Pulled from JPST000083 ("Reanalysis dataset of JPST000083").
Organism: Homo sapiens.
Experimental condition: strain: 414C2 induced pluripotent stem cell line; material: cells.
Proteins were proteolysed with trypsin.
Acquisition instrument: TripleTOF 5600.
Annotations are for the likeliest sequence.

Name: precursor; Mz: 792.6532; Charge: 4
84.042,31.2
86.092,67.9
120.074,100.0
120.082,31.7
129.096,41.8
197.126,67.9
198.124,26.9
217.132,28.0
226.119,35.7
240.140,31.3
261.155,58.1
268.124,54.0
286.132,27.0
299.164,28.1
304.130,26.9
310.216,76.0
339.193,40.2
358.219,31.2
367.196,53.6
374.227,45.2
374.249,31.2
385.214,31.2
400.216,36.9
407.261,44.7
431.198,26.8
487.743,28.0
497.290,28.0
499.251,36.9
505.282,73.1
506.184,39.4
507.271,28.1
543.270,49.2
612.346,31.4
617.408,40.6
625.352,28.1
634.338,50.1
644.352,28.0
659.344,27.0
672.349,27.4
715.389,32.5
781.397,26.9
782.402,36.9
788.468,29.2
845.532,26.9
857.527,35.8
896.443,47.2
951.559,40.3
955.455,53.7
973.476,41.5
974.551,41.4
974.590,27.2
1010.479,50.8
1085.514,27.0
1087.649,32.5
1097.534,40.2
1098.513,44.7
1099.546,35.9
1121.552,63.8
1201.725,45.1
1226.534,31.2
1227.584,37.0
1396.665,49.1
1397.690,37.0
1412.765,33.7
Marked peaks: [(120.082, "imm F"), (261.155, "y2"), (374.249, "y3"), (505.282, "y4"), (543.270, "b5"), (634.338, "y5"), (715.389, "b13(2+)"), (781.397, "y6"), (955.455, "b9-H2O"), (973.476, "b9"), (1010.479, "y8"), (1226.534, "y10"), (1396.665, "y12"), (1397.690, "b25(2+)")]
Ranked matches:
  GKEDLQTNSFPVLLTQGLESNDFEMLNK, probable
Modifications: none
Calculated mass: 3166.5492 Da
Mass error: +10.9 ppm
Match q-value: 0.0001
Protein match: WD repeat-containing protein 43 (WDR43, Q15061)
Residues: 453-480
Order not fixed by the main ion series: G1-L5, Q6-S9, F10-L13, L14-Q16, G17-L18, E19-S20, N21-D22, N27-K28